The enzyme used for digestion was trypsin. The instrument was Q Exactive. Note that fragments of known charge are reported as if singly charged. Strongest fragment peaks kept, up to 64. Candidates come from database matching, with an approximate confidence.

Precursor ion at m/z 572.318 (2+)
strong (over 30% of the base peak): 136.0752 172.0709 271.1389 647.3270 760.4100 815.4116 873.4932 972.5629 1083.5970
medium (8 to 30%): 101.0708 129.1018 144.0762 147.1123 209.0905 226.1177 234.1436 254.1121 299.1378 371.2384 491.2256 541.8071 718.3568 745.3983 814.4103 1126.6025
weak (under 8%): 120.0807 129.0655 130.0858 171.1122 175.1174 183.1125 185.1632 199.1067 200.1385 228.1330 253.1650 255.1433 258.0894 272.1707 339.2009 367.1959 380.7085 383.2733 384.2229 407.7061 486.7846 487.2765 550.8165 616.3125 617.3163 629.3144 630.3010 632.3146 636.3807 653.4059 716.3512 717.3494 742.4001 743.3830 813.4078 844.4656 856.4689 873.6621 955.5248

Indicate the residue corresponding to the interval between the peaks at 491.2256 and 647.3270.
Peak-to-peak difference 156.1014; matches arginine (R), residue mass 156.1011.

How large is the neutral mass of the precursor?
The expression (m/z − 1.00728) × 2 evaluates to 1142.621 Da.

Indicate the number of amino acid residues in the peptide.
The peptide has 9 residues.

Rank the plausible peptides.
(+43.01)-QVLIRPC(+57.02)SK
Confidence: 85%

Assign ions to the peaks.
101.07 is imm(Q), 129.10 is y1-H2O+, 130.09 is y1-NH3+, 144.08 is a1+, 147.11 is y1+, 172.07 is b1+, 234.14 is y2+, 254.11 is b2-NH3+, 258.09 is internal PC(+57.02), 271.14 is b2+, 367.20 is b3-NH3+, 380.71 is y6++, 383.27 is internal LIR, 384.22 is b3+, 486.78 is y8++, 491.23 is y4+, 629.31 is y5-H2O+, 630.30 is y5-NH3+, 636.38 is b5-NH3+, 647.33 is y5+, 653.41 is b5+, 742.40 is y6-H2O+, 743.38 is y6-NH3+, 760.41 is y6+, 856.47 is y7-NH3+, 873.49 is y7+, 972.56 is y8+